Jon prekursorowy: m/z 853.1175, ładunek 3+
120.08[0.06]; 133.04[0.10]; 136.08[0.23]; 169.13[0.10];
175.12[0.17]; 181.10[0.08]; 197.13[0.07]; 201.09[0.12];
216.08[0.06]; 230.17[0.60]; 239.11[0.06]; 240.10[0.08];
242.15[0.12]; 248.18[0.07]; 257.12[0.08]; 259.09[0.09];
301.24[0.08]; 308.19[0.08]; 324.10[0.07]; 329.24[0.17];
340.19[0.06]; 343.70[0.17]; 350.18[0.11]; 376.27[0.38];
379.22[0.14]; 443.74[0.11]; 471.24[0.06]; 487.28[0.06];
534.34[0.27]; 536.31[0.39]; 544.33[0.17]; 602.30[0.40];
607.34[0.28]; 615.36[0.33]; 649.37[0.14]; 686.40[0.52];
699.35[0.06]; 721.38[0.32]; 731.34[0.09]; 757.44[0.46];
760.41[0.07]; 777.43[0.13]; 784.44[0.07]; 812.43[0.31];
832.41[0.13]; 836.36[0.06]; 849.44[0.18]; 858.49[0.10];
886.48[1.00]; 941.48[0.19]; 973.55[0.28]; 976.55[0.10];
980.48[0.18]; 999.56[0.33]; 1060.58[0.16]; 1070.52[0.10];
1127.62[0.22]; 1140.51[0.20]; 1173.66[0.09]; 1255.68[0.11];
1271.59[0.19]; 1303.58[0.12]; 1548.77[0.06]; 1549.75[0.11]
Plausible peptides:
1) [TMT6plex]-GGEEPIEESNILSPVQDGTK[TMT6plex] (99%)
Theoretical neutral mass: 2556.3325 Da
Precursor mass error: -0.7 ppm
Intensity explained: 31%
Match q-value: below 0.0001
Observed mass: 2556.331 Da
Residues the ladder does not order: G1-E4, S9-N10, P14-V15, G18-T19
Peaks accounted for:
mz,ion
230.17,cleaved tag
340.19,internal-EPI
376.27,y1
487.28,y7 2+
534.34,y3
602.30,b4
649.37,y4
699.35,b5
777.43,y5
812.43,b6
858.49,y6-H2O
941.48,b7
973.55,y7
1060.58,y8
1070.52,b8
1173.66,y9
1271.59,b10

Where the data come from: Origin (species): Homo sapiens. Cell pellets lysed in SDT buffer, FASP trypsin digestion, TMT 6-plex labelling, high-pH reverse-phase fractionation, nanoLC C18 separation, Orbitrap data-dependent top10 HCD acquisition in positive mode. Sample details: strain: SaOS-2; material: osteosarcoma cells; tmt mix: MST4 overexpression and empty vector control, three replicates each. The sample was digested using trypsin. Fragmentation was carried out by HCD, with Orbitrap Fusion as the instrument.